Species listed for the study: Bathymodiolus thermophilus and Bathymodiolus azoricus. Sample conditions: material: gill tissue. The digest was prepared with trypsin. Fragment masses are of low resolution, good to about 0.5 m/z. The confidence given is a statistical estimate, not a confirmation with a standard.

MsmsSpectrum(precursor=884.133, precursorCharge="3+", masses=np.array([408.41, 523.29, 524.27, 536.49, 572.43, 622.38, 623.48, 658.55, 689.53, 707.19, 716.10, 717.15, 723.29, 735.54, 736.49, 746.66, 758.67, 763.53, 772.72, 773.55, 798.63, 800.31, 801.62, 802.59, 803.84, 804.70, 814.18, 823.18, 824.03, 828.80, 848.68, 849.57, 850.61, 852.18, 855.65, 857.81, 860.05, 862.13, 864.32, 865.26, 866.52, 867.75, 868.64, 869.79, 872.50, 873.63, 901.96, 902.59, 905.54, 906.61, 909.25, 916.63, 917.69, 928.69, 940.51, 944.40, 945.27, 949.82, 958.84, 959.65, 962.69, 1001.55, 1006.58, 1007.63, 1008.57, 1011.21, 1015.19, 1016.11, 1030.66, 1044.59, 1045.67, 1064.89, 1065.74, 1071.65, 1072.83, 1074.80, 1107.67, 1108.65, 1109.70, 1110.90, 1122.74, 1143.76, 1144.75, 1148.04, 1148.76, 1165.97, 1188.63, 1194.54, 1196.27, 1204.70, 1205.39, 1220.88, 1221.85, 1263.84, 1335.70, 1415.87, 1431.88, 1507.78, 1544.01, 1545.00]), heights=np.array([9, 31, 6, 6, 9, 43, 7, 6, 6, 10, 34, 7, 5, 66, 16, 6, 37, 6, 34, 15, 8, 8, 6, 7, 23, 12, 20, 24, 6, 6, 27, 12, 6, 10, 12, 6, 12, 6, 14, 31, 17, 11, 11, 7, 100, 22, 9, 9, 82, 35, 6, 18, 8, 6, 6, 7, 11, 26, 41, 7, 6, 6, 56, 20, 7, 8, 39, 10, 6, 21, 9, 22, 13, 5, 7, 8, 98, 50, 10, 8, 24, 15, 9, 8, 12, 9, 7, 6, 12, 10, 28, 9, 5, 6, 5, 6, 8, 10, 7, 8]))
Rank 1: IEIFKDGIQVGDDITTGIIVDSSSK - 99%
Mods: none | Intensity explained: 61% | Measured neutral mass: 2649.377 Da
Annotated peaks:
1107.67	y11+
905.54	y9+
735.54	y7+
1006.58	y10+
1108.65	y11+ isotope
622.38	y6+
958.84	b18++
1015.19	b19++
906.61	y9+ isotope
772.72	b14++
716.10	b13++
523.29	y5+
848.68	y8+
949.82	b18-H2O++
823.18	b15++
803.84	y16++ or y23+++
1064.89	b20++
1044.59	b9+
1007.63	y10+ isotope
814.18	b15-H2O++
916.63	b8+
736.49	y7+ isotope
1143.76	b10+
849.57	y8+ isotope
1204.70	y23++
1507.78	y15+
1220.88	y12+
1165.97	b22++
901.96	b17++
1045.67	b9+ isotope
408.41	y4+
1144.75	b10+ isotope
572.43	b10++
917.69	b8+ isotope
1148.04	y22++
1545.00	b14+ isotope
1074.80	y21++
1544.01	b14+
623.48	y6+ isotope
524.27	y5+ isotope
763.53	b14-H2O++
1001.55	y20-H2O++
658.55	b12++
1335.70	y13+
1221.85	y12+ isotope